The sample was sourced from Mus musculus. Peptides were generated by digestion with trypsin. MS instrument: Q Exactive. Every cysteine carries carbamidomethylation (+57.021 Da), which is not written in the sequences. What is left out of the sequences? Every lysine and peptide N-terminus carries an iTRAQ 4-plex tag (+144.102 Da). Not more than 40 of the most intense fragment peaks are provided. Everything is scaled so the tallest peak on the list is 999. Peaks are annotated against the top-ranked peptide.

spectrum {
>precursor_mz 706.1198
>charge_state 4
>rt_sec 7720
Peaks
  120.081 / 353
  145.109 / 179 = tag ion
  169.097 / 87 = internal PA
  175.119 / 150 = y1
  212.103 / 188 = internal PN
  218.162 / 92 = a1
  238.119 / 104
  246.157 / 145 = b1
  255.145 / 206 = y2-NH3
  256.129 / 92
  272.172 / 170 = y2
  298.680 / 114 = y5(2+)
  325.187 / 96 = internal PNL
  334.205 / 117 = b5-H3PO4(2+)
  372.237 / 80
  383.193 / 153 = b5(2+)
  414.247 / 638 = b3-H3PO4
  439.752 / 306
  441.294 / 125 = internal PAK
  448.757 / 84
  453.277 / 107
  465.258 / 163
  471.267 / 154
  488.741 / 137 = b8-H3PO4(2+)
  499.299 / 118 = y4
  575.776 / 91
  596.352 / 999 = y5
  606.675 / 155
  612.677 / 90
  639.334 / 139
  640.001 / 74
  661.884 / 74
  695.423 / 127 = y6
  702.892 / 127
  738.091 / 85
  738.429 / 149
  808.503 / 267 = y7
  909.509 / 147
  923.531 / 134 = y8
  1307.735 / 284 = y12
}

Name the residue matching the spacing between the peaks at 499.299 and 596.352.
Gap 97.053: proline (P), residue mass 97.053.

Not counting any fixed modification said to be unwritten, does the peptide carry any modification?
Modified: yes (phosphorylation on S3 and phosphorylation on S8).

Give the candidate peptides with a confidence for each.
TVS[Phospho]PRAAS[Phospho]PAKPSSLDLVPNLPR
Confidence in the match: 95%

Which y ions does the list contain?
y1, y2, y4, y5, y6, y7, y8 and y12.

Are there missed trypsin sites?
The enzyme failed to cut after R5, giving a count of 1.

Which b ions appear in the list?
b1 and b5.